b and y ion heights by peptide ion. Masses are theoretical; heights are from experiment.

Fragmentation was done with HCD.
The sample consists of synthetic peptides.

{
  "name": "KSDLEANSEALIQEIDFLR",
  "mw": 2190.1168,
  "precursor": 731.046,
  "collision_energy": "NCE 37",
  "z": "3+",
  "peak_list": {"920.484": [999, "y7"], "435.271": [899, "y3"], "792.425": [739, "y6"], "663.382": [609, "y5"], "1045.480": [609, "b10"], "550.298": [490, "y4"], "175.119": [470, "y1"], "1033.568": [460, "y8"], "1158.564": [320, "b11"], "974.443": [290, "b9"], "644.325": [190, "b6"], "573.288": [180, "b5"], "845.400": [170, "b8"], "758.368": [160, "b7"], "288.203": [130, "y2"], "1146.652": [110, "y9"], "423.204": [90, "b8^2"], "774.407": [80, "y13^2"], "444.245": [70, "b4"], "1217.689": [60, "y10"], "331.161": [50, "b3"], "487.725": [50, "b9^2"], "1271.648": [50, "b12"], "523.243": [40, "b10^2"], "216.134": [10, "b2"], "379.688": [10, "b7^2"]}
}

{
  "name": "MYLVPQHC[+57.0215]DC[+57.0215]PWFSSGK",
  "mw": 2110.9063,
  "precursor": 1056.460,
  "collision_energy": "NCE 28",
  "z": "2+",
  "peak_list": {"803.332": [999, "y13^2"], "408.195": [639, "b3"], "295.111": [350, "b2"], "1605.657": [340, "y13"], "378.198": [140, "y4"], "852.867": [140, "y14^2"], "690.777": [120, "y11^2"], "507.264": [110, "b4"], "808.399": [100, "y7"], "968.429": [100, "y8"], "525.267": [80, "y5"], "1380.546": [80, "y11"], "1243.487": [70, "y10"], "291.166": [60, "y3"], "794.331": [60, "b12^2"], "909.409": [60, "y15^2"], "1304.522": [50, "b10"], "204.134": [40, "y2"], "1083.456": [40, "y9"], "869.434": [30, "b7"], "1144.491": [30, "b9"], "1587.654": [30, "b12"], "711.346": [20, "y6"]}
}

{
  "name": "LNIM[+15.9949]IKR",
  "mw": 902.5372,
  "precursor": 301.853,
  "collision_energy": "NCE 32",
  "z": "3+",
  "peak_list": {"416.298": [999, "y3"], "175.119": [974, "y1"], "563.333": [924, "y4"], "282.170": [450, "y4^2"], "303.214": [450, "y2"], "338.712": [275, "y5^2"], "228.134": [225, "b2"], "208.653": [75, "y3^2"], "341.218": [75, "b3"], "395.734": [75, "y6^2"], "676.417": [50, "y5"]}
}